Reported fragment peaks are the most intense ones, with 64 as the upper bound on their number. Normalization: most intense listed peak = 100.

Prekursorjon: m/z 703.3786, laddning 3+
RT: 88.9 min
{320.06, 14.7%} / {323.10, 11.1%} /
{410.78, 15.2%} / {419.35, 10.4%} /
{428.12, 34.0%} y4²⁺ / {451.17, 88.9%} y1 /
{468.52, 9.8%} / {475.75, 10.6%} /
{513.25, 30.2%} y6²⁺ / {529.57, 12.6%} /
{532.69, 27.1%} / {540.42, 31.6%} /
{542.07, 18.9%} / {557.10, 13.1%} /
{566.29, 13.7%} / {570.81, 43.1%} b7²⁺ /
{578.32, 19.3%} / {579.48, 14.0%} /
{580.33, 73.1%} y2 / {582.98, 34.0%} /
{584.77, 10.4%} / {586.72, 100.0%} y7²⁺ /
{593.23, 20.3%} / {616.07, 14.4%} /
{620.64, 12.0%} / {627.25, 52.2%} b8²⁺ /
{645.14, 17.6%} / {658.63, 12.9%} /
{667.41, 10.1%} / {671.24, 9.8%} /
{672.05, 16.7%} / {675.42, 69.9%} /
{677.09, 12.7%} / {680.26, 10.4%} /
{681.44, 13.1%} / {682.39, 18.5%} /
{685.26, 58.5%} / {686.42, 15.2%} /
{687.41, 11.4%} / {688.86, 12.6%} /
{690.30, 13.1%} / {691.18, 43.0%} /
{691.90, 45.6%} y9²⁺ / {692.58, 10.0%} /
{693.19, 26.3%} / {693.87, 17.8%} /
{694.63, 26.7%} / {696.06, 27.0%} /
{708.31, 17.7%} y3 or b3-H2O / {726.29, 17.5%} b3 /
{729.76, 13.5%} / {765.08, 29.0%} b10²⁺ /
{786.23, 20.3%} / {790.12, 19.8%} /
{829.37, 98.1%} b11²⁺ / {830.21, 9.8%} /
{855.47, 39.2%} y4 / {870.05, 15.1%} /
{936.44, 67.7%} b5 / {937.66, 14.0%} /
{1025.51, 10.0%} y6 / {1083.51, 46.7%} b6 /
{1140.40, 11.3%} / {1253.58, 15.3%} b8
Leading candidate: [TMTpro]-EYEPIFGLM[Oxidation]QEK[TMTpro]
Confidence in the match: confident, 99%
Modified residues: a TMTpro tag on the N-terminus, oxidation on M9 and a TMTpro tag on K12 | Chemical formula: C84[13C]14H152N16[15N]4O28S | Calculated mass: 2107.1157 Da | Error: -0.8 ppm | Matched intensity: 48% | Bonds covered: 7 of 11 | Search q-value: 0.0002 | Taxon: Mus musculus | Measured neutral mass: 2107.114 Da | Order not shown by the fragments: E1-E3, P4-I5, M9-Q10

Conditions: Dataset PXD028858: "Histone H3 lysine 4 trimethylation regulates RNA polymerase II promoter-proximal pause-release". Taxon: Mus musculus. Sample details: strain: E14 embryonic stem cells, DPY30-mAID; material: cells; extract: immunoprecipitate; mixed conditions: vehicle (DMSO) 0 h and auxin 8 h; anti-RNA polymerase II and IgG control pull-downs. Enzymatic digestion was performed using trypsin. Instrument: Orbitrap Fusion Lumos, CID. MS2 resolution: low (0.5 m/z tolerance).